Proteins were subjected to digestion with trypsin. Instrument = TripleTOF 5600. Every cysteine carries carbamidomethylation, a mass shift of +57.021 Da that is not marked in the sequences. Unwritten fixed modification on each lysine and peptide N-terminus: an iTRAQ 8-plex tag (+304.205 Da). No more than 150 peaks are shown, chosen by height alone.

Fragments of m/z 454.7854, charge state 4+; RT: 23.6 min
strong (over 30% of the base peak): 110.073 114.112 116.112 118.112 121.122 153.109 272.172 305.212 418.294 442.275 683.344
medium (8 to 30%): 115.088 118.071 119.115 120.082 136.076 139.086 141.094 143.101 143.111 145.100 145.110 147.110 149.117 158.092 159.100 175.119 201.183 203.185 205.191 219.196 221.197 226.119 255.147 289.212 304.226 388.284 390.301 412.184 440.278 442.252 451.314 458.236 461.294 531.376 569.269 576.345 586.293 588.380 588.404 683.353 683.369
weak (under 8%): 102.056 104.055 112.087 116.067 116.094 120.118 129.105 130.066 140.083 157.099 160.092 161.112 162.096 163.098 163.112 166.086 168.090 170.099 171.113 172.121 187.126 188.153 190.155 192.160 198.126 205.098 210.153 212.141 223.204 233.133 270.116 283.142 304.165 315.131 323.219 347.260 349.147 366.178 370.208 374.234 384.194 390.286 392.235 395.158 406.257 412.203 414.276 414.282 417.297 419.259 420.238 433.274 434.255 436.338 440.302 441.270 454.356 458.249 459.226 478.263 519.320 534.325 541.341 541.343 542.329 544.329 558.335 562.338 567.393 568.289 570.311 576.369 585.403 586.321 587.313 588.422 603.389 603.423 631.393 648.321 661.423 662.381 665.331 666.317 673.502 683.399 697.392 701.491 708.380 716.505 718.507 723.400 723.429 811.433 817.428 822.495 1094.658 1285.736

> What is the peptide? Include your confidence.
  IIGLKPQGEPR (prob. 99%)

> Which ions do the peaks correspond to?
175.119 y_1 +R, 272.172 y_2 +P, 458.236 y_4 +GE, 586.293 y_5 +Q, 683.344 y_6 +P, 558.335 y_7^2 +K, 1285.736 y_9 +GL, 418.294 b_1 +I, 531.376 b_2 +I, 588.404 b_3 +G, 701.491 b_4 +L, 567.393 b_5^2 +K, 158.092 y_1-NH3, 255.147 y_2-NH3, 384.194 y_3-NH3, 568.289 y_5-H2O, 569.269 y_5-NH3, 665.331 y_6-H2O, 666.317 y_6-NH3, 390.301 a_1, 283.142 int(PQG), 315.131 int(QGE), 412.184 int(PQGE), 102.056 E immonium, 112.087 R-NH3 immonium, 305.212 whole tag, 114.112 reporter, 116.112 reporter, 118.112 reporter, 119.115 reporter, 120.118 reporter, 121.122 reporter

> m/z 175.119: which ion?
The signal at m/z 175.119 corresponds to y_1, namely the last residue (R), charge 1+.

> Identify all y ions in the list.
y1, y2, y4, y5, y6, y7 and y9.

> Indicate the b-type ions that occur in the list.
b1, b2, b3, b4 and b5.